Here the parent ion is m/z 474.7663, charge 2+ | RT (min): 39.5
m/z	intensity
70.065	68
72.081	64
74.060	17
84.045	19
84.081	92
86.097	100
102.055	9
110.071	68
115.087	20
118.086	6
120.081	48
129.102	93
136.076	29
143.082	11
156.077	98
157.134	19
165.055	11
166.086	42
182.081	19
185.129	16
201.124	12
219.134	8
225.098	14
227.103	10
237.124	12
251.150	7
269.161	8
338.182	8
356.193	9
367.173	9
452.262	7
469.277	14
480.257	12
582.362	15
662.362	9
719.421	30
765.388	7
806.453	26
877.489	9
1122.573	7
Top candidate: AASHLLSIH
ID confidence: 99%
Modified residues: none
Chemical formula: C42H69N13O12
Calculated mass: 947.5189 Da
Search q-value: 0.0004
Organism: Homo sapiens
Observed mass: 947.518 Da
Stretches of unproven order: none
Fragment annotation:
- immonium L/I, 86.097
- immonium H, 110.071
- a2, 115.087
- b2, 143.082
- y1, 156.077
- int(LS), 201.124
- int(SH), 225.098
- y2-H2O, 251.150
- y2, 269.161
- y3-H2O, 338.182
- y3, 356.193
- b4, 367.173
- a5, 452.262
- y4, 469.277
- b5, 480.257
- y5, 582.362
- b7-H2O, 662.362
- y6, 719.421
- y7, 806.453
- y8, 877.489

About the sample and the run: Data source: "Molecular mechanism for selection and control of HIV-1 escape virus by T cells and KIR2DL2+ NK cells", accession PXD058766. Species in the dataset: Homo sapiens and Human immunodeficiency virus 1. HLA class I-peptide complexes immunoprecipitated with W6/32 from infected cells, acid-eluted, RP-HPLC pre-fractionated into odd/even pools; nanoLC C18 60 min gradient, Q Exactive HF-X DDA, HCD. Experimental condition: strain: CD4.221-C*12:02; material: B lymphoblastoid cells; treatment: HIV-1 NL4-3 PolV472A infection; genotype: virus Pol V472A mutant; time: 3 days post infection; extract: HLA class I peptides (W6/32 immunoprecipitation); fraction: even fraction pool. No enzymatic digestion preceded the measurement of these peptides.